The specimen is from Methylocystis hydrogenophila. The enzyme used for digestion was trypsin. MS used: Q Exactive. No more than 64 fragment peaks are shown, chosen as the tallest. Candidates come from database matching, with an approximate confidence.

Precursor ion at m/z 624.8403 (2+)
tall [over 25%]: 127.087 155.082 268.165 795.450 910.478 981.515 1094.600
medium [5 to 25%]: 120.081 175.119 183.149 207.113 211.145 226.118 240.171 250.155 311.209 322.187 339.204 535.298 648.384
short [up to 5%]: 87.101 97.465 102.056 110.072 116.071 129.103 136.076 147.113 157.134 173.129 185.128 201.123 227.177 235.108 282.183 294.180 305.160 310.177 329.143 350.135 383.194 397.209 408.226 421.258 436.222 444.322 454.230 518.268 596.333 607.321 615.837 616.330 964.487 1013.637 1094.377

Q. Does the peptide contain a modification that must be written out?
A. No.

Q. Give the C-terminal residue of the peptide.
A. It is arginine (R).

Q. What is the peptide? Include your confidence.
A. GPLADFLNVFR, confident, 99%

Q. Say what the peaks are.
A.
120.081	imm F
127.087	a2
155.082	b2
157.134	int. LA-CO
175.119	y1
183.149	int. PL-CO
185.128	int. LA
211.145	int. PL
240.171	a3
250.155	b3-H2O
268.165	b3
282.183	int. PLA
305.160	y2-NH3
311.209	a4
322.187	y2
339.204	b4
397.209	int. PLAD
421.258	y3
436.222	b5-H2O
454.230	b5
518.268	y4-NH3
535.298	y4
596.333	y10^2+
615.837	precursor-H2O^2+
616.330	precursor-NH3^2+
648.384	y5
795.450	y6
910.478	y7
964.487	y8-NH3
981.515	y8
1094.600	y9

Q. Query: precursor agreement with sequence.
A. Calculated m/z 624.8404 implies an error of -0.2 ppm.

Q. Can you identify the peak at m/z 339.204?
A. m/z 339.204 corresponds to b4, i.e. the first 4 residues (GPLA), charge 1+.

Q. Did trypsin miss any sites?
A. No.